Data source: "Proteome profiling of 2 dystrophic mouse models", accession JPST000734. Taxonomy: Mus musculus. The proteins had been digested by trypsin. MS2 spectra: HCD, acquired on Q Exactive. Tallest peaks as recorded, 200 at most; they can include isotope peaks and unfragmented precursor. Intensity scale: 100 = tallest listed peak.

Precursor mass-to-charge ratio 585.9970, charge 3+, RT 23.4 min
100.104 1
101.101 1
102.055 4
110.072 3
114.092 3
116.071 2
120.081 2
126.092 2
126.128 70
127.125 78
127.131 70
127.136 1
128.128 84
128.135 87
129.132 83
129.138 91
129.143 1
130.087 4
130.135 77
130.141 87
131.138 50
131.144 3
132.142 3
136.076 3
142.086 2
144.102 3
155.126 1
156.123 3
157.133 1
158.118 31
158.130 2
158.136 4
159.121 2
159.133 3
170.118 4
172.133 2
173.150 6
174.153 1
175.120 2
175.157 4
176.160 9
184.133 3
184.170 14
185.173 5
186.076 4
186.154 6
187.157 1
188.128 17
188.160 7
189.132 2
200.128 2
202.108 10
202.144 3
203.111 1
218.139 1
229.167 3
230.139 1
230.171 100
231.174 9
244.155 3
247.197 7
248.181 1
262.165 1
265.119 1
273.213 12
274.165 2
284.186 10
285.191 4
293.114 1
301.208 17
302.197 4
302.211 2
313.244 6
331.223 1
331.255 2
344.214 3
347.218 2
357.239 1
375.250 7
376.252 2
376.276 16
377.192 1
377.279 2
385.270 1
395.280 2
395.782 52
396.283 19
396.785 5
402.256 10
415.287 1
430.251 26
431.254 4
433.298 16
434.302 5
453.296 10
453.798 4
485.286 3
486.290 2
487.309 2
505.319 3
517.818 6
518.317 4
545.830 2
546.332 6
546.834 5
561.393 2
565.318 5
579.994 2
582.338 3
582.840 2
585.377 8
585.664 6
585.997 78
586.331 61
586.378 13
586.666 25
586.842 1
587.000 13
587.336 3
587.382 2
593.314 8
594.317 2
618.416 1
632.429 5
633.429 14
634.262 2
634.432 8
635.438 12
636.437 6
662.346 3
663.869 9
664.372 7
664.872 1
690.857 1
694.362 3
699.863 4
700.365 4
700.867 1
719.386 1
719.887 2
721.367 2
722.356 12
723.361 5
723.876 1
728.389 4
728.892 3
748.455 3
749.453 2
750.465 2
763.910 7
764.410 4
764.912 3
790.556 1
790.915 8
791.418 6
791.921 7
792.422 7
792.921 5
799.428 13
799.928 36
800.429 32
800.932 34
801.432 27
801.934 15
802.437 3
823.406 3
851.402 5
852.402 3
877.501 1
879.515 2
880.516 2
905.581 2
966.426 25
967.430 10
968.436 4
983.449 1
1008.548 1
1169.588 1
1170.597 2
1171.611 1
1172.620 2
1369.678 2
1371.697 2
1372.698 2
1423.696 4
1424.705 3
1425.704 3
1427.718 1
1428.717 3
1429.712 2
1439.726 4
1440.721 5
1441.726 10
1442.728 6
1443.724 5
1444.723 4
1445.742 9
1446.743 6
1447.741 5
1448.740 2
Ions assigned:
| m/z | ion |
|---|---|
| 376.276 | y1 |
| 433.298 | y2 |
| 790.556 | y3 |
| 395.782 | y3^2 |
| 905.581 | y4 |
| 453.296 | y4^2 |
| 517.818 | y5^2 |
| 582.338 | y6^2 |
| 663.869 | y7^2 |
| 728.389 | y8^2 |
| 301.208 | b1 |
| 430.251 | b2 |
| 593.314 | b3 |
| 722.356 | b4 |
| 851.402 | b5 |
| 966.426 | b6 |
| 662.346 | b7^2 |
| 690.857 | b8^2 |
| 415.287 | y2-H2O |
| 719.386 | y8-H2O^2 |
| 273.213 | a1 |
| 402.256 | a2 |
| 565.318 | a3 |
| 694.362 | a4 |
| 823.406 | a5 |
| 579.994 | precursor-H2O^3 |
| 585.997 | precursor^3 |
| 102.055 | imm(E) |
| 136.076 | imm(Y) |
| 230.171 | cleaved tag |
| 126.128 | tag reporter |
| 127.125 | tag reporter |
| 127.131 | tag reporter |
| 127.136 | tag reporter |
| 128.128 | tag reporter |
| 128.135 | tag reporter |
| 129.132 | tag reporter |
| 129.138 | tag reporter |
| 129.143 | tag reporter |
| 130.135 | tag reporter |
| 130.141 | tag reporter |
| 131.138 | tag reporter |
| 131.144 | tag reporter |
| 132.142 | tag reporter 13C |
| 231.174 | cleaved tag 13C |
| 302.211 | b1 13C |
| 377.279 | y1 13C |
| 396.283 | y3^2 13C |
| 396.785 | y3^2 13C2 |
| 431.254 | b2 13C |
| 434.302 | y2 13C |
| 453.798 | y4^2 13C |
| 518.317 | y5^2 13C |
| 582.840 | y6^2 13C |
| 586.331 | precursor^3 13C |
| 586.666 | precursor^3 13C2 |
| 587.000 | precursor^3 13C3 |
| 594.317 | b3 13C |
| 664.372 | y7^2 13C |
| 664.872 | y7^2 13C2 |
| 723.361 | b4 13C |
| 728.892 | y8^2 13C |
| 852.402 | b5 13C |
| 967.430 | b6 13C |
| 968.436 | b6 13C2 |
Best match: [+229.1629]-AEYEEDK[+229.1629]GK[+229.1629], probability 99%
PTMs: a TMT 6/10/11-plex tag on the N-terminus, a TMT 6/10/11-plex tag on K7 and a TMT 6/10/11-plex tag on K9; Elemental formula: C69[13C]12H129N14[15N]3O25; Calculated monoisotopic mass: 1754.9659 Da; Mass error: +1.9 ppm; Share of listed intensity explained: 68%; Bond coverage: 8 of 8; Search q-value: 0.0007; Measured neutral mass: 1754.969 Da